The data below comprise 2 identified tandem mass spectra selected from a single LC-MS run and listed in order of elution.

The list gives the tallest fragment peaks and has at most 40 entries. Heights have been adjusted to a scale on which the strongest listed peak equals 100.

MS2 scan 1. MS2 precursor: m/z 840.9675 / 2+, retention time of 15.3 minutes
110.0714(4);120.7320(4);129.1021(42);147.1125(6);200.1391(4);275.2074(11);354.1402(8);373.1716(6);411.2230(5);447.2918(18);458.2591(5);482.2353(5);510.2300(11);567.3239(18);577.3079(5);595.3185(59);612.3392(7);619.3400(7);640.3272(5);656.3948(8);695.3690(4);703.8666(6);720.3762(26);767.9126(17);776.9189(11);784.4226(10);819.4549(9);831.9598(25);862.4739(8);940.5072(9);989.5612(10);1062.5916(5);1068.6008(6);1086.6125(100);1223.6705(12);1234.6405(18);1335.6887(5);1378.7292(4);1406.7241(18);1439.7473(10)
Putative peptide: IKSEHPGLSIGDTAKK
Probability correct: 0.99
Close rivals: nothing close
Precursor error: -0.1 ppm; Explained intensity: 90%; Backbone bonds with an ion: 11 of 15; Residues whose order the peaks leave open: S3-E4, G7-L8, S9-I10, G11-D12
Ions assigned:
ion	m/z
y11	1086.61
b5	595.32
y1-H2O	129.10
y14^2+	720.38
prec-H2O^2+	831.96
b12	1234.64
a5	567.32
y4	447.29
b14	1406.72
b15^2+	767.91
y12	1223.67
y2	275.21
y14	1439.75
y15^2+	784.42
y10	989.56
y8	819.45
b8	862.47
int(SEH)	354.14
y12^2+	612.34
y6	619.34
b14^2+	703.87
y11-H2O	1068.60
int(SIGD)	373.17
y1	147.11
b13	1335.69
b5-H2O	577.31
b10	1062.59
int(KSEH)	482.24
b4	458.26
imm(H)	110.07
int(AK)	200.14
a14	1378.73

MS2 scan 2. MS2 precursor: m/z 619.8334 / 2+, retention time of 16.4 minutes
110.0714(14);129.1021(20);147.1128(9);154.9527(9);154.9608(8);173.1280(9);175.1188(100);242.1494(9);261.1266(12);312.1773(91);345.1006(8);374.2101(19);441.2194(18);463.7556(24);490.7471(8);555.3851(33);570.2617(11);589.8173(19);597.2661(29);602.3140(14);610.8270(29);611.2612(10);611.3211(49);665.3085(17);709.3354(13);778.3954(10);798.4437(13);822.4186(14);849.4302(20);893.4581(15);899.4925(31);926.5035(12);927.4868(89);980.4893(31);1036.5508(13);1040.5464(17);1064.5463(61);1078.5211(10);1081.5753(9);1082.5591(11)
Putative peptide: GALSALREEHR
Probability correct: 0.99
Close rivals: nothing close
Precursor error: -0.4 ppm; Explained intensity: 65%; Backbone bonds with an ion: 5 of 10; Residues whose order the peaks leave open: G1-L3, S4-R7
Ions assigned:
ion	m/z
y1	175.12
y2	312.18
b9	927.49
b10	1064.55
prec-NH3^2+	611.32
a9	899.49
y8-NH3	980.49
prec-H2O^2+	610.83
y3	441.22
y7-NH3	893.46
y6-NH3	822.42
imm(H)	110.07
a10	1036.55
b8	798.44
y5-NH3	709.34
y4	570.26
b3	242.15
y8-NH3^2+	490.75

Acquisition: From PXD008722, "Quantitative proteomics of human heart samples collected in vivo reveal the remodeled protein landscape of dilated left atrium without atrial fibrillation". Source species: Homo sapiens. The sample: material: right atrium biopsy; clinical group: mitral valve regurgitation; fraction: 12. The digest was prepared with trypsin. Fragmentation was carried out by HCD, with Q Exactive as the instrument.